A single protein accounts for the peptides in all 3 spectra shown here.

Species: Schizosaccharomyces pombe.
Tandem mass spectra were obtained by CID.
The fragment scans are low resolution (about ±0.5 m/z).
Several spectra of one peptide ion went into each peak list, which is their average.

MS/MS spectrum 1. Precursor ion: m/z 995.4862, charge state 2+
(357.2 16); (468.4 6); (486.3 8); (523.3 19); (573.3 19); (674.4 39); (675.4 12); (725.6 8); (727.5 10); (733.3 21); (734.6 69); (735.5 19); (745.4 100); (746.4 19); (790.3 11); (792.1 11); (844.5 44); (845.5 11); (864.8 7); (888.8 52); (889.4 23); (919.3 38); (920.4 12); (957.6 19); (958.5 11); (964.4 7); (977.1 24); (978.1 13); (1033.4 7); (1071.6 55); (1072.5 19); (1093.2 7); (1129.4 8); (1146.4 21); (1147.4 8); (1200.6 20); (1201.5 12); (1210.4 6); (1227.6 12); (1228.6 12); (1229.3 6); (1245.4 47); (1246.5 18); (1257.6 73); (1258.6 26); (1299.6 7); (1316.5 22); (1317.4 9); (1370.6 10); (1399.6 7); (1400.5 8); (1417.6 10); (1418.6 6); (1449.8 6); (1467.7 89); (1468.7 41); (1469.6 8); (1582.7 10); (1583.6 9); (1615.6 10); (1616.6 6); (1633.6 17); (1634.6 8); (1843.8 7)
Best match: YDEDPLGENLVATSEPLK (confidence 99%)
Peaks accounted for: y3+ 357.2, y4-H2O+ 468.4, y4+ 486.3, b4+ 523.3, y5+ 573.3, y6+ 674.4, y6+ isotope 675.4, y14-H2O++ 725.6, b6+ 733.3, y14++ 734.6, y7+ 745.4, y7+ isotope 746.4, b7+ 790.3, y15++ 792.1, y8+ 844.5, y8+ isotope 845.5, b8+ 919.3, b8+ isotope 920.4, y9+ 957.6, y9+ isotope 958.5, b9+ 1033.4, y10+ 1071.6, y10+ isotope 1072.5, b10-NH3+ 1129.4, b10+ 1146.4, b10+ isotope 1147.4, y11+ 1200.6, y11+ isotope 1201.5, b11-H2O+ 1227.6, b11-H2O+ isotope 1228.6, b11+ 1245.4, b11+ isotope 1246.5, y12+ 1257.6, y12+ isotope 1258.6, b12-NH3+ 1299.6, b12+ 1316.5, b12+ isotope 1317.4, y13+ 1370.6, b13-H2O+ 1399.6, b13-NH3+ 1400.5, b13+ 1417.6, b13+ isotope 1418.6, y14-H2O+ 1449.8, y14+ 1467.7, y14+ isotope 1468.7, y15+ 1582.7, y15+ isotope 1583.6, b15-H2O+ 1615.6, b15+ 1633.6, b15+ isotope 1634.6, b17+ 1843.8

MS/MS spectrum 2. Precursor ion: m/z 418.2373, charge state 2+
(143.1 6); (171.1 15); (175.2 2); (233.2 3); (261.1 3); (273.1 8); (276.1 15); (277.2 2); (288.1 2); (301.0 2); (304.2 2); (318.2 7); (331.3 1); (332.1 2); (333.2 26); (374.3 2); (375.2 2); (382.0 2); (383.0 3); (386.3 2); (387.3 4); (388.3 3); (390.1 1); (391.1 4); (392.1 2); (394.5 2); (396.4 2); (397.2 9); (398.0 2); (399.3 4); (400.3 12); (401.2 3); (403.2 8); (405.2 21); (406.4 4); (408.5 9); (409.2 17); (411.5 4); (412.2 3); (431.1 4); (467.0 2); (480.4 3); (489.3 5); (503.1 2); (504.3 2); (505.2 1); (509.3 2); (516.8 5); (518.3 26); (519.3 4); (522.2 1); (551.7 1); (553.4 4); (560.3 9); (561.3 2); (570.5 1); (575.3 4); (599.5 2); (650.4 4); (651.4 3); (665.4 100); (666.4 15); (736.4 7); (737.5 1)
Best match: VAFLETR (confidence 99%)
Peaks accounted for: a2+ 143.1, b2+ 171.1, y1+ 175.2, y2+ 276.1, b3+ 318.2, y5++ 333.2, y3+ 405.2, y3+ isotope 406.4, prec-H2O++ 409.2, y4+ 518.3, y4+ isotope 519.3, b5+ 560.3, b5+ isotope 561.3, y5+ 665.4, y5+ isotope 666.4, y6+ 736.4, y6+ isotope 737.5

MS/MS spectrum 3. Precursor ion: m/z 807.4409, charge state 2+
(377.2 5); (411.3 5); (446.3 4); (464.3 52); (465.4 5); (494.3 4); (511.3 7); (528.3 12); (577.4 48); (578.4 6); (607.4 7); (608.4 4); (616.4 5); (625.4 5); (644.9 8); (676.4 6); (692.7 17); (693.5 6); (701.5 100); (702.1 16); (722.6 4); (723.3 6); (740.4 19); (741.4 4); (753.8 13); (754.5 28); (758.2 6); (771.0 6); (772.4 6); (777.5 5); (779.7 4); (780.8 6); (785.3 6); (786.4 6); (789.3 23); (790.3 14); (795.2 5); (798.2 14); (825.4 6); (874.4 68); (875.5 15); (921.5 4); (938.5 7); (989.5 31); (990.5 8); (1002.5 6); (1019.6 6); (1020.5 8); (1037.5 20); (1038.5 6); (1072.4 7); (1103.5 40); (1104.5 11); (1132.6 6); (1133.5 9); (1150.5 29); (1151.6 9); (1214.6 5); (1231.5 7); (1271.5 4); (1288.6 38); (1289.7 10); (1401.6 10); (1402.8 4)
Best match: VILGQNDPTVISTEK (confidence 99%)
Peaks accounted for: y3+ 377.2, y4+ 464.3, y4+ isotope 465.4, b5-NH3+ 494.3, b5+ 511.3, y5+ 577.4, y5+ isotope 578.4, y11++ 616.4, b6+ 625.4, y12++ 644.9, y6+ 676.4, y13++ 701.5, b7-NH3+ 723.3, b7+ 740.4, b7+ isotope 741.4, y7+ 777.5, prec-H2O++ 798.2, y8+ 874.4, y8+ isotope 875.5, b9-NH3+ 921.5, b9+ 938.5, y9+ 989.5, y9+ isotope 990.5, b10-H2O+ 1019.6, b10-NH3+ 1020.5, b10+ 1037.5, b10+ isotope 1038.5, y10+ 1103.5, y10+ isotope 1104.5, b11-H2O+ 1132.6, b11-NH3+ 1133.5, b11+ 1150.5, b11+ isotope 1151.6, y11-NH3+ 1214.6, y11+ 1231.5, y12-NH3+ 1271.5, y12+ 1288.6, y12+ isotope 1289.7, y13+ 1401.6

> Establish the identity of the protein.
N-terminal acetyltransferase A complex subunit nat1 (nat1, O74985).

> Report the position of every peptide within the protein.
VAFLETR (222-228), YDEDPLGENLVATSEPLK (643-660), VILGQNDPTVISTEK (705-719).

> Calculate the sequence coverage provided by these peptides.
The sequence coverage is 40 of 729 residues, equal to 5%.